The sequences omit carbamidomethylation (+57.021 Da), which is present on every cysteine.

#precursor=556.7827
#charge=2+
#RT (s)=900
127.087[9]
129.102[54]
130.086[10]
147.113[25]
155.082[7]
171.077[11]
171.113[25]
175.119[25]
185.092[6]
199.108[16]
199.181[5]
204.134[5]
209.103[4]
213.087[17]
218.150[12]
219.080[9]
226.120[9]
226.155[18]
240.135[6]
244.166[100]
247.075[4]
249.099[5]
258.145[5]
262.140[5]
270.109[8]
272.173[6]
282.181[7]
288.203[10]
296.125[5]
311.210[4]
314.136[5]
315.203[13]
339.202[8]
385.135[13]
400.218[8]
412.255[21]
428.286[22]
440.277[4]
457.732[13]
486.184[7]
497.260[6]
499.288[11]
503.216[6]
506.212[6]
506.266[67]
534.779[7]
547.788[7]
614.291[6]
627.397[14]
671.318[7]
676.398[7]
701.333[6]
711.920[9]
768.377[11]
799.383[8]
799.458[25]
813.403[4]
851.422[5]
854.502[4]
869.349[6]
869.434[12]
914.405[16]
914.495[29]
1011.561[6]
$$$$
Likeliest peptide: TPDGN(+0.98)KSPAPK, 99%
Modifications: deamidation on N5 | Molecular formula: C47H77N13O18 | Precursor mass error: -0.1 ppm | Backbone bonds with an ion: 8 of 10 | Organism: Homo sapiens | Observed mass: 1111.551 Da | Order taken from the database: T1-P2, G4-N5
Ions assigned:
129.102,y1-H2O
130.086,y1-NH3
147.113,y1
171.113,a2
185.092,internal SP
199.108,b2
213.087,internal PD
226.155,y2-H2O
244.166,y2
270.109,internal PDG
296.125,b3-H2O
314.136,b3
315.203,y3
385.135,internal PDGN(+0.98)
400.218,y8++
412.255,y4
457.732,y9++
486.184,b5
499.288,y5

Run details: Source species: Homo sapiens. Proteolysis was carried out with trypsin. The spectra were recorded with HCD fragmentation.